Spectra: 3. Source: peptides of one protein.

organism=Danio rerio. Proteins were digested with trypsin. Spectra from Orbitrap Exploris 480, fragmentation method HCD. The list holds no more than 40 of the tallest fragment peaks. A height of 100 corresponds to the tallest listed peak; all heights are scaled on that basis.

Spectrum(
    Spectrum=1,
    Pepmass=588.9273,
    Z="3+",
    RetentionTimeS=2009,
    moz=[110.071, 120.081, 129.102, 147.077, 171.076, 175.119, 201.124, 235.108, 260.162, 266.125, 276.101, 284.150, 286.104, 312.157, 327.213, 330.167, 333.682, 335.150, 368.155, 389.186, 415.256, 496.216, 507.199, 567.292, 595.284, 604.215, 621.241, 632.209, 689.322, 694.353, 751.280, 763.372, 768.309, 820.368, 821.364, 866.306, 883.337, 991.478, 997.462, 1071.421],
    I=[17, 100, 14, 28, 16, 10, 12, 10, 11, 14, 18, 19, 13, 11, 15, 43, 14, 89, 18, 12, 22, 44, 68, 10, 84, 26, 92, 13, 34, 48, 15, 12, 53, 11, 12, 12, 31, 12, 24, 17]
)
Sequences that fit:
1. TEHQVVSTDFNGDC(+57.02)R (99%)
Fragment annotation: 175.12 (y_1), 335.15 (y_2), 507.20 (y_4), 621.24 (y_5), 768.31 (y_6), 883.34 (y_7), 1071.42 (y_9), 368.16 (b_3), 496.22 (b_4), 595.28 (b_5), 694.35 (b_6), 997.46 (b_9), 604.22 (y_5-NH3), 751.28 (y_6-NH3), 866.31 (y_7-NH3), 763.37 (b_7-H2O), 567.29 (a_5), 266.13 (int HQ), 110.07 (Imm-H), 120.08 (Imm-F)

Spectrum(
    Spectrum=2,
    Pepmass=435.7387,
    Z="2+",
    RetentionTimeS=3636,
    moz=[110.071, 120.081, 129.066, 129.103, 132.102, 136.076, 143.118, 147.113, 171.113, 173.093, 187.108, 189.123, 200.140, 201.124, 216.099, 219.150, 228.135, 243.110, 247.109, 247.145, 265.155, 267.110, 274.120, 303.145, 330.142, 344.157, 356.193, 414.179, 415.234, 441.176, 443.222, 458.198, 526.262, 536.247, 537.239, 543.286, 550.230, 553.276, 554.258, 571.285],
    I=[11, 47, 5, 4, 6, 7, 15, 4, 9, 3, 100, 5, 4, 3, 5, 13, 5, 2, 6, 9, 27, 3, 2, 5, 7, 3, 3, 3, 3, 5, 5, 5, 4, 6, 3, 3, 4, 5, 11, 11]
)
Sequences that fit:
1. GASQNIIPA (99%)
Fragment annotation: 187.11 (y_2), 129.07 (b_2), 216.10 (b_3), 344.16 (b_4), 458.20 (b_5), 571.29 (b_6), 441.18 (b_5-NH3), 553.28 (b_6-H2O), 554.26 (b_6-NH3), 543.29 (a_6), 330.14 (int SQN), 356.19 (int QNI), 443.22 (int SQNI)

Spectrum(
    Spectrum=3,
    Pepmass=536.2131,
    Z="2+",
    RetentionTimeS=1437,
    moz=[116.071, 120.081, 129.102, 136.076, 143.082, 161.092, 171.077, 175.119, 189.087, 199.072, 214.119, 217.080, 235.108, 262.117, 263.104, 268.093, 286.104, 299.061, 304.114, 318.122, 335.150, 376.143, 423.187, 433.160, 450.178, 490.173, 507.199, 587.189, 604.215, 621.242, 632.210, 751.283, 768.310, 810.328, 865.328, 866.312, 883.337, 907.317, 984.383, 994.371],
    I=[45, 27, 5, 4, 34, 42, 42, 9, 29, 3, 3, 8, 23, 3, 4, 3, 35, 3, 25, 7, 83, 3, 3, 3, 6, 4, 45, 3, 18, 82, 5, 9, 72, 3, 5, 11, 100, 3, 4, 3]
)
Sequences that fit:
1. STDFNGDC(+57.02)R (99%)
Fragment annotation: 175.12 (y_1), 335.15 (y_2), 450.18 (y_3), 507.20 (y_4), 621.24 (y_5), 768.31 (y_6), 883.34 (y_7), 984.38 (y_8), 189.09 (b_2), 304.11 (b_3), 318.12 (y_2-NH3), 490.17 (y_4-NH3), 604.22 (y_5-NH3), 751.28 (y_6-NH3), 376.14 (y_6-NH3++), 865.33 (y_7-H2O), 866.31 (y_7-NH3), 171.08 (b_2-H2O), 286.10 (b_3-H2O), 161.09 (a_2), 199.07 (int TD-H2O), 217.08 (int TD), 235.11 (int DF-CO), 262.12 (int FN), 263.10 (int DF), 120.08 (Imm-F)

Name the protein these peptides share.
Glyceraldehyde-3-phosphate dehydrogenase (gapdh, Q5XJ10).

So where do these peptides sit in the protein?
GASQNIIPA (199-207), TEHQVVSTDFNGDCR (275-289), STDFNGDCR (281-289).

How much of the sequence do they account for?
The coverage comes to 24 of 333 residues, or 7%.